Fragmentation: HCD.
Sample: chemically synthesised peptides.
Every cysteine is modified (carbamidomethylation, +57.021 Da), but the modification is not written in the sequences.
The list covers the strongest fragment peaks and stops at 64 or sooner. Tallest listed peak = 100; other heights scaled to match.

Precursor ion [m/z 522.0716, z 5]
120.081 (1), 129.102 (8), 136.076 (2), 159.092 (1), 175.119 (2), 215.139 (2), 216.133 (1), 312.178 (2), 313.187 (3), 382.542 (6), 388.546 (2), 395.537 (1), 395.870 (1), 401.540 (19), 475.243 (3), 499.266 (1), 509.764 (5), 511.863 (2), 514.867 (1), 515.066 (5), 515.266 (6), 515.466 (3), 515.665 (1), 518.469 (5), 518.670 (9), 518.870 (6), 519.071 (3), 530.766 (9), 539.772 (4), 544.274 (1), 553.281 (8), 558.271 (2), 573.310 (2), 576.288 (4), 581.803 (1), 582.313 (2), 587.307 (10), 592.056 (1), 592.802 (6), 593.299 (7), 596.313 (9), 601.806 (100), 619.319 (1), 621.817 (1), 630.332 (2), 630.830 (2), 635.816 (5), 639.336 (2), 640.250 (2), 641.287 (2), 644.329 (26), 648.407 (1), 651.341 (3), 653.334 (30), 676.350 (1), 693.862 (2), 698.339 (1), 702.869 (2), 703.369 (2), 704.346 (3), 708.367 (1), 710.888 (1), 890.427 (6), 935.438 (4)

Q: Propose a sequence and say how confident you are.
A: EIKPVVHCDINVPSKWQTYHR 99%

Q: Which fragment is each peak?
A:
  601.806 y9++
  653.334 b11++
  644.329 b11-H2O++
  401.540 y9+++
  587.307 b10-H2O++
  530.766 b9-H2O++
  518.670 precursor-NH3^5
  596.313 b10++
  553.281 y8++
  593.299 y9-NH3++
  890.427 y6
  518.870 precursor-NH3^5 iso1
  592.802 y9-H2O++
  518.469 precursor-H2O^5
  509.764 y7++
  539.772 b9++
  576.288 y4
  475.243 y3
  651.341 y10++
  704.346 y5
  519.071 precursor-NH3^5 iso2
  313.187 int. PSK
  215.139 a2
  312.178 y2
  175.119 y1
  693.862 b12-H2O++
  703.369 b12++ iso1
  702.869 b12++
  136.076 immonium Y
  648.407 b6-H2O
  499.266 int. PSKW
  544.274 y8-H2O++
  216.133 int. SK
  708.367 y11++
  159.092 immonium W

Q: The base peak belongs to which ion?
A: The peak at m/z 601.806 comes from y9++, that is, the last 9 residues (PSKWQTYHR), charge 2+.

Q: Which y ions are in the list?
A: y1, y2, y3, y4, y5, y6, y7, y8, y9, y10 and y11.

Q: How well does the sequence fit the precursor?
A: A theoretical m/z of 522.0717 puts the error at -0.3 ppm.

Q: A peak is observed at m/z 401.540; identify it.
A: m/z 401.540 is assigned as y9+++, that is, the last 9 residues (PSKWQTYHR), charge 3+.